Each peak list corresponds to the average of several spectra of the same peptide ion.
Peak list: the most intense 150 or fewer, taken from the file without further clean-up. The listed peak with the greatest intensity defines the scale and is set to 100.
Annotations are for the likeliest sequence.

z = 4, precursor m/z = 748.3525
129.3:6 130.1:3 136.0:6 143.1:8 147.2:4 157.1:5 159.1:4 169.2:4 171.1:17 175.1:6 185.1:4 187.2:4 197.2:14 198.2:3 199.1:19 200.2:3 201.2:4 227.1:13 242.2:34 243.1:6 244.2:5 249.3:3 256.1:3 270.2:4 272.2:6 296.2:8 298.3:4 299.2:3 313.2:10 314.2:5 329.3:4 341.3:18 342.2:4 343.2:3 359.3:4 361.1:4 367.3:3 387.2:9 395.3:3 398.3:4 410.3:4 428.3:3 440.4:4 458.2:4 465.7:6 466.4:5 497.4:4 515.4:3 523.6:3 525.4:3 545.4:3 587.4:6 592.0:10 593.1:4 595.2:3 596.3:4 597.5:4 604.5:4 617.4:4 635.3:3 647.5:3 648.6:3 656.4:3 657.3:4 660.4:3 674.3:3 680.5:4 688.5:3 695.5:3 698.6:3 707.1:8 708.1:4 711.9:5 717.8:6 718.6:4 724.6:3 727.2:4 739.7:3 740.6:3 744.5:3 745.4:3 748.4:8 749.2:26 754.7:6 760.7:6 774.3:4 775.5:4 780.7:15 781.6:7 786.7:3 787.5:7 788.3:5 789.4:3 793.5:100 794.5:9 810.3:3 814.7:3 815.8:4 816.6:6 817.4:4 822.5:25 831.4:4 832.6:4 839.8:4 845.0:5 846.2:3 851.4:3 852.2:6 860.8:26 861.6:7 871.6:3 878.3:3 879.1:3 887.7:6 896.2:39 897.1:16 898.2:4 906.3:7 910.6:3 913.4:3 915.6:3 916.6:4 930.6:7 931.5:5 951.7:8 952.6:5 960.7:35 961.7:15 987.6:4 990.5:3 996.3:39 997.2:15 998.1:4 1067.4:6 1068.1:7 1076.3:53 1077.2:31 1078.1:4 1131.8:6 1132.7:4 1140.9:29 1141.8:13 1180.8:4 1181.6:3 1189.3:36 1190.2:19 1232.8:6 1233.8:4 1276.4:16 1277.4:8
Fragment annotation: 143.1 is b(2); 171.1 is b(4)^2; 175.1 is y(1); 242.2 is b(3); 272.2 is y(2); 313.2 is a(4); 341.3 is b(4); 428.3 is y(3); 440.4 is b(5); 707.1 is y(12)^2; 780.7 is y(13)^2 or b(15)-18^2; 860.8 is y(14)^2; 896.2 is y(15)^2; 930.6 is y(8); 931.5 is y(8) isotope; 951.7 is y(16)-18^2; 960.7 is y(16)^2; 996.3 is y(17)^2; 1076.3 is y(18)^2; 1140.9 is y(19)^2; 1189.3 is y(20)^2; 1276.4 is y(22)^2
Best hit: AAVVVSSPEC[Carbamidomethyl]AEAC[Carbamidomethyl]FTEHDVAFANRPR - confident, 99%
Modified residues: carbamidomethylation on C10 and carbamidomethylation on C14 | Molecular formula: C127H196N38O42S2 | Theoretical neutral mass: 2989.3811 Da | Matched intensity: 34% | Residues whose order the peaks leave open: C14-F15, T16-D19, V20-N24

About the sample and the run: Taxon: Zea mays. Spectra were acquired by HCD fragmentation. MS2 resolution: low (0.5 m/z tolerance).